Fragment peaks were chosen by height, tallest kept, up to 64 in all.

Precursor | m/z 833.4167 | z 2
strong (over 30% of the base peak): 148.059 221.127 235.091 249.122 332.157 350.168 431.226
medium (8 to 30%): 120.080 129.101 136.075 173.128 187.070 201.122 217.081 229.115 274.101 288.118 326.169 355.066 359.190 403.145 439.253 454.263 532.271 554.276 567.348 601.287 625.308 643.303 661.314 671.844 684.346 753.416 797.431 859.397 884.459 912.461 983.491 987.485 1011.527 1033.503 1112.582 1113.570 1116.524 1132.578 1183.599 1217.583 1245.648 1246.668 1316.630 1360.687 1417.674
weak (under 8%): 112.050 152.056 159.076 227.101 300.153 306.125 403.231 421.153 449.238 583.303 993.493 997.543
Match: TFTVTEKPEVIDASE (99%)
Theoretical neutral mass: 1664.8145 Da; Error: +2.6 ppm; Bond coverage: 12 of 14; Protein: Immunoglobulin G-binding protein G (spg, P06654); Order not fixed by the main ion series: T1-F2, P8-E9
Matched peaks:
120.08 imm F
148.06 y1
159.08 int AS
173.13 int TV-CO
187.07 int DA
201.12 int TV
217.08 y2-H2O
221.13 a2
227.10 int PE
229.12 int EV
235.09 y2
249.12 b2
274.10 int DAS
288.12 y3-H2O
300.15 int IDA
306.13 y3
326.17 int PEV
332.16 b3-H2O
350.17 b3
359.19 int TEK
403.15 y4-H2O
421.15 y4
431.23 b4-H2O
439.25 int PEVI
449.24 b4
454.26 int KPEV
532.27 b5-H2O
554.28 int PEVID
661.31 b6-H2O
671.84 b12-H2O²⁺
859.40 y8
987.49 y9
1033.50 b9
1116.52 y10
1132.58 b10
1217.58 y11
1245.65 b11
1316.63 y12
1360.69 b12
1417.67 y13

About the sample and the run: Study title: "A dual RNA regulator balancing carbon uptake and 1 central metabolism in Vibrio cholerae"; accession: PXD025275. Organism: Vibrio cholerae O1 biovar El Tor str. N16961. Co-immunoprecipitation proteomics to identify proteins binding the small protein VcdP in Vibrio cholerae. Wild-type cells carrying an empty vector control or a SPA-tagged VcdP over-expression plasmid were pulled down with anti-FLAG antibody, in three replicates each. Anti-FLAG co-immunoprecipitation from mid-log LB cultures; SP3 cleanup, reduction, alkylation, trypsin digestion; nanoLC on Acclaim PepMap C18 (50 cm) coupled to Q Exactive Plus; Proteome Discoverer SequestHT search. Conditions of this sample: material: cell lysate immunoprecipitate; genotype: wild type with empty vector control; treatment: anti-FLAG pull-down; medium: LB; time: mid-log phase. Digested with trypsin. Instrument used: Q Exactive Plus. Fragmentation used: HCD.